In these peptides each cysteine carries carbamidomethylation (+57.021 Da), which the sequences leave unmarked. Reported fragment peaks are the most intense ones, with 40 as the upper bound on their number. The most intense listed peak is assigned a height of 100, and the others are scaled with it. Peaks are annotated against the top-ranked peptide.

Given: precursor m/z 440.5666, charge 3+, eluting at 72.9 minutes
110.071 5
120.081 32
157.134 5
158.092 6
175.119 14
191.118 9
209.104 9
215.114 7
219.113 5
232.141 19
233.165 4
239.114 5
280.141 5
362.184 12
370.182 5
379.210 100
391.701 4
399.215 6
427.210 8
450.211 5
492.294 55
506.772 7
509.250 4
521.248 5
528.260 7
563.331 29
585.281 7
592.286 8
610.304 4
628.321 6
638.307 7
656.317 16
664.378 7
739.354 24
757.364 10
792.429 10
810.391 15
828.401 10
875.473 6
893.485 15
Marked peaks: [(175.119, "y1"), (232.141, "y2"), (379.210, "y3"), (492.294, "y4"), (563.331, "y5"), (664.378, "y6"), (893.485, "y9"), (219.113, "b2"), (427.210, "b4"), (528.260, "b5"), (585.281, "b6"), (656.317, "b7"), (757.364, "b8"), (828.401, "b9"), (158.092, "y1-NH3"), (215.114, "y2-NH3"), (362.184, "y3-NH3"), (875.473, "y9-H2O"), (506.772, "y10-H2O(2+)"), (638.307, "b7-H2O"), (739.354, "b8-H2O"), (370.182, "b8-H2O(2+)"), (810.391, "b9-H2O"), (191.118, "a2"), (399.215, "a4"), (628.321, "a7"), (209.104, "internal-AH"), (239.114, "internal-HT"), (280.141, "internal-AAH"), (110.071, "imm. H"), (120.081, "imm. F")]
Top hit: FAAHTGATAIFGR
Estimated confidence: confident
Mods: none | Elemental formula: C60H90N18O16 | Theoretical neutral mass: 1318.6782 Da | Precursor mass error: -0.2 ppm | Bonds covered: 10 of 12 | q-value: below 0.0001 | Protein: Small ribosomal subunit protein uS2 (rps-0, P46769) | Position in protein: 90-102 | Taxon: Caenorhabditis elegans | Observed mass: 1318.678 Da

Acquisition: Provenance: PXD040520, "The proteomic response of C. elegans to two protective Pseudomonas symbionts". Taxon: Caenorhabditis elegans. The proteins had been digested by trypsin. The spectra come from Orbitrap Fusion Lumos, and fragmentation was by HCD.